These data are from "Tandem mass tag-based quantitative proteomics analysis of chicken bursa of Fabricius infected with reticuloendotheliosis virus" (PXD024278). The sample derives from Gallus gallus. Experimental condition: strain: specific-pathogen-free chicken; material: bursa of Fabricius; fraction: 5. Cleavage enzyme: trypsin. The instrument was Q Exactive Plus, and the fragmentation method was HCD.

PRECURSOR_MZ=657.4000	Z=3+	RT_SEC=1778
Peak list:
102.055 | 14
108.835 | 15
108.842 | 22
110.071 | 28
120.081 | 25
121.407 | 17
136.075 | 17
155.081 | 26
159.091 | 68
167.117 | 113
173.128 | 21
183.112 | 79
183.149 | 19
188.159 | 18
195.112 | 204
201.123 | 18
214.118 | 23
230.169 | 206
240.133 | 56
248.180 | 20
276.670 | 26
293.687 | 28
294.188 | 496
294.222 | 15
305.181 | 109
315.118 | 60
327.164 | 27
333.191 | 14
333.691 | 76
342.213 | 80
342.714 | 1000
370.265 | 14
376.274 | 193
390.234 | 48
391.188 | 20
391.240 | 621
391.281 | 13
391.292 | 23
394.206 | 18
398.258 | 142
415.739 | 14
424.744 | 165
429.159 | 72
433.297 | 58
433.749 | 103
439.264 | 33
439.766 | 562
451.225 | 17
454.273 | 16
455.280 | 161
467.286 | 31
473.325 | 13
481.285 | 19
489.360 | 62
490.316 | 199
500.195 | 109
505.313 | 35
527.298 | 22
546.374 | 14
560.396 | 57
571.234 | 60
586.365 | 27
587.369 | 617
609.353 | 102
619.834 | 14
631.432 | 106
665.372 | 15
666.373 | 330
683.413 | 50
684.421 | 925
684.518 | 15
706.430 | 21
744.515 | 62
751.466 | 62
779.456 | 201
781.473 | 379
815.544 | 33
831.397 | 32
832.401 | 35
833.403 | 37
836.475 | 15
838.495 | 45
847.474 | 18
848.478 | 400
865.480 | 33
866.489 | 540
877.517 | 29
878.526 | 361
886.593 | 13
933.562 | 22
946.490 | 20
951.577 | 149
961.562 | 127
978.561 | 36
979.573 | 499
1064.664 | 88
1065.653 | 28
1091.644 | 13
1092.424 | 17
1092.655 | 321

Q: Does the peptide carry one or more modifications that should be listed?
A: Yes, the peptide carries a TMT 6/10/11-plex tag on the N-terminus and a TMT 6/10/11-plex tag on K17.

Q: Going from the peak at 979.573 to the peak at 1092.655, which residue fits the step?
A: The step is 113.082; leucine or isoleucine (L/I) has residue mass 113.084 and matches it.

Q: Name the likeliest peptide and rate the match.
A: (tmt)-PAGPGGLSLLPPPPGGK(tmt)
ID confidence: 0.99
Alternative assignments: -

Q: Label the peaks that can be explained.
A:
155.081,GP internal
167.117,PP-CO internal
173.128,LS-CO internal
183.112,LS-H2O internal
195.112,PP internal
201.123,LS internal
230.169,intact tag
294.188,y4++
342.714,y5++
370.265,a2
376.274,y1
391.240,y6++
398.258,b2
433.297,y2
439.766,y7++
455.280,b3
490.316,y3
587.369,y4
609.353,b5
666.373,b6
684.421,y5
751.466,a7
779.456,b7
781.473,y6
838.495,a8
848.478,b8-H2O
866.489,b8
878.526,y7
951.577,a9
961.562,b9-H2O
979.573,b9
1064.664,a10
1092.655,b10

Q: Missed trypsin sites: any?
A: None present.

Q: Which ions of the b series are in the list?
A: b2, b3, b5, b6, b7, b8, b9 and b10.

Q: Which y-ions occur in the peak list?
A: y1, y2, y3, y4, y5, y6 and y7.